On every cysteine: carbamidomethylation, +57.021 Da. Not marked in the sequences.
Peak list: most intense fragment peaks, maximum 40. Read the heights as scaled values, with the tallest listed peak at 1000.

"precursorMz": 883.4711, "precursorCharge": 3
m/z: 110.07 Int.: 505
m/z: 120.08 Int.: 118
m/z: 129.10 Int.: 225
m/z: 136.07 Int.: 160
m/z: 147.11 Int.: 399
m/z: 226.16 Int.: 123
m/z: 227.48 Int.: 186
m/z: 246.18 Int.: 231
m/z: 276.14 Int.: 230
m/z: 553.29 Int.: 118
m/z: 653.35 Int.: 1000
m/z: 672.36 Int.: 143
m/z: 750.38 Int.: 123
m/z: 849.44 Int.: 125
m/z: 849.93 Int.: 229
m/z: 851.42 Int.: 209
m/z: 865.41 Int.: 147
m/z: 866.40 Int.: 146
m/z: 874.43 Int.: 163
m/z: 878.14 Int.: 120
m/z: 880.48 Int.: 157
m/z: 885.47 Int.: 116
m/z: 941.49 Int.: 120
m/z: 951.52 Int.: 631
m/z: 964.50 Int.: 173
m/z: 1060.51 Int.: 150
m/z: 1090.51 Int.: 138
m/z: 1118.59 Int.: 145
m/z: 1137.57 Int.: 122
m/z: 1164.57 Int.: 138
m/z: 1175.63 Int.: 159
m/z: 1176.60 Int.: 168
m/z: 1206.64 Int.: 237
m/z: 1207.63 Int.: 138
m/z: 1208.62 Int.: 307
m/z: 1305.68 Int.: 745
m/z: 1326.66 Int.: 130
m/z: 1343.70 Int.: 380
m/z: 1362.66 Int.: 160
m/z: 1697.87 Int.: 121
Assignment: KPADLQNLAPGTHPPFITFNNEVK (confident)
Modified residues: none | Chemical formula: C121H186N32O35 | Calculated mass: 2647.3758 Da | Explained intensity: 72% | Backbone bonds with an ion: 15 of 23 | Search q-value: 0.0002 | Organism: Bos taurus | Precursor neutral mass: 2647.391 Da | Stretches of unproven order: K1-P2, D4-N7, P10-G11, P15-F16, F19-N21
Annotation: 147.11: y1, 246.18: y2, 750.38: y6, 851.42: y7, 964.50: y8, 1208.62: y10, 1305.68: y11, 653.35: y11 2+, 1697.87: y15, 849.44: y15 2+, 941.49: y17 2+, 1176.60: y21 2+, 226.16: b2, 880.48: b8, 951.52: b9, 553.29: b11 2+, 1206.64: b12, 1343.70: b13, 672.36: b13 2+, 1137.57: b21 2+, 129.10: y1-H2O, 1326.66: b13-NH3, 110.07: immonium H, 120.08: immonium F

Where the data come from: Source species: Bos taurus. Sample details: strain: Holstein; material: rumen epithelium. Digested with trypsin. Data were collected with HCD fragmentation on Q Exactive HF.